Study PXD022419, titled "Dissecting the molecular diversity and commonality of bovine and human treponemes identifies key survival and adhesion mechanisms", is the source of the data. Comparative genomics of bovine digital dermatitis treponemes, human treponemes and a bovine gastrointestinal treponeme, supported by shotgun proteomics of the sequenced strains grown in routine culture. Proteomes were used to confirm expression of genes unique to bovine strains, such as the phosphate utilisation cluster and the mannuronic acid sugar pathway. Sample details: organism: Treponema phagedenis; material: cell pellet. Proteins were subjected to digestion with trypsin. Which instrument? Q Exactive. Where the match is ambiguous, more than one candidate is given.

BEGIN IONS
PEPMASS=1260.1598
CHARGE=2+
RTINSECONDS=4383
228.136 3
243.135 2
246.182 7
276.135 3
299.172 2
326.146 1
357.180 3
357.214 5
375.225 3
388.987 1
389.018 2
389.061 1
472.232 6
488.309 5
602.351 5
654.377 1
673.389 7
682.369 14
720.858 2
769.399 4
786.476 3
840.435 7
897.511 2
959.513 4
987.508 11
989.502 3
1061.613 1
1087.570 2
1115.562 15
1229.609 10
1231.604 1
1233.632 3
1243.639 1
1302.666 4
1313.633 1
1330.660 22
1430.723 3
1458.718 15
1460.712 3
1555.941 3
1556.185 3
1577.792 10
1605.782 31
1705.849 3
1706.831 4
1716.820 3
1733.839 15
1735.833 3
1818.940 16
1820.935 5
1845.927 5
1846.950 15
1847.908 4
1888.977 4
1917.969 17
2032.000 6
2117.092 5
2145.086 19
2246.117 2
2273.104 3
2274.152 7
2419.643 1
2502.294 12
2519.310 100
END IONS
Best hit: (-17.03)-QFGRPISAFQNTQFQLANLEVK
Match confidence: very high
Explained intensity: 87% | Backbone bonds with an ion: 16 of 21 | Neutral mass: 2518.305 Da
Fragment annotation: 246.182 -> y2 +VK, 375.225 -> y3 +E, 488.309 -> y4 +L, 602.351 -> y5 +N, 673.389 -> y6 +A, 786.476 -> y7 +L, 1061.613 -> y9 +FQ, 472.232 -> b4, 682.369 -> b6 +PI, 769.399 -> b7 +S, 840.435 -> b8 +A, 987.508 -> b9 +F, 1115.562 -> b10 +Q, 1229.609 -> b11 +N, 1330.660 -> b12 +T, 1458.718 -> b13 +Q, 1605.782 -> b14 +F, 1733.839 -> b15 +Q, 1846.950 -> b16 +L, 1917.969 -> b17 +A, 2032.000 -> b18 +N, 2145.086 -> b19 +L, 2274.152 -> b20 +E, 357.214 -> y3-H2O, 897.511 -> y8-NH3, 1820.935 -> y16-NH3, 1313.633 -> b12-NH3, 720.858 -> b13-H2O²⁺, 1716.820 -> b15-NH3, 654.377 -> a6, 959.513 -> a9, 1087.570 -> a10, 1302.666 -> a12, 1430.723 -> a13, 1577.792 -> a14, 1705.849 -> a15, 1818.940 -> a16, 2117.092 -> a19, 2519.310 -> parent, 228.136 -> NL internal, 243.135 -> LE internal, 276.135 -> FQ internal, 299.172 -> LAN internal, 357.180 -> NLE internal